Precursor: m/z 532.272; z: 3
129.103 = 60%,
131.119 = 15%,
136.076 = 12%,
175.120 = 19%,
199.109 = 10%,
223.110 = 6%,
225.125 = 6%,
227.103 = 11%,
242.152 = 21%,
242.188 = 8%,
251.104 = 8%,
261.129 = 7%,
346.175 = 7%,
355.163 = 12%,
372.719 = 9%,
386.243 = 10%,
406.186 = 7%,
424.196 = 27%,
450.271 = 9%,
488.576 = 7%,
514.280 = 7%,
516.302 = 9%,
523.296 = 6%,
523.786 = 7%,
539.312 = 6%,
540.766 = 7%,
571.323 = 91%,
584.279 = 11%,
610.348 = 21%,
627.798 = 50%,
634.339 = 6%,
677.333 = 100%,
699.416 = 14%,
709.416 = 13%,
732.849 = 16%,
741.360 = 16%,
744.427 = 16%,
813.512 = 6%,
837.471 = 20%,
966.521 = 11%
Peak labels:
ion	m/z
y1 +R	175.120
y4 +GQR	516.302
y9 2+	540.766
y10 2+ +S	584.279
y11 2+ +S	627.798
y12 2+ +V	677.333
y13 2+ +Q	741.360
b2 +IQ	242.152
y13-NH3 2+	732.849
b2-NH3	225.125
immonium Y	136.076
Putative peptide: IQVSSYTGQDGQRR
Conf.: 99%
Modifications: none
Elemental formula: C65H107N23O24
Theoretical neutral mass: 1593.7859 Da
Intensity explained: 38%
Backbone bonds with an ion: 7 of 13
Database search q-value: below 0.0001
Neutral mass: 1593.794 Da
Residues the ladder does not order: Y6-D10, G11-R13

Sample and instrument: This sample is of Acididesulfobacillus acetoxydans origin. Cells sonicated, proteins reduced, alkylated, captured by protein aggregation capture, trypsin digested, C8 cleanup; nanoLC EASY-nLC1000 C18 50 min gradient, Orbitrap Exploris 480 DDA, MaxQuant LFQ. The sample: strain: DSM 29876; material: cells; medium: anoxic basal medium with glycerol and yeast extract; time: mid-exponential phase; treatment: nitrate as electron acceptor (20 mM nitrate). The digestion used trypsin. Mass spectrometer Orbitrap Exploris 480, fragmentation HCD.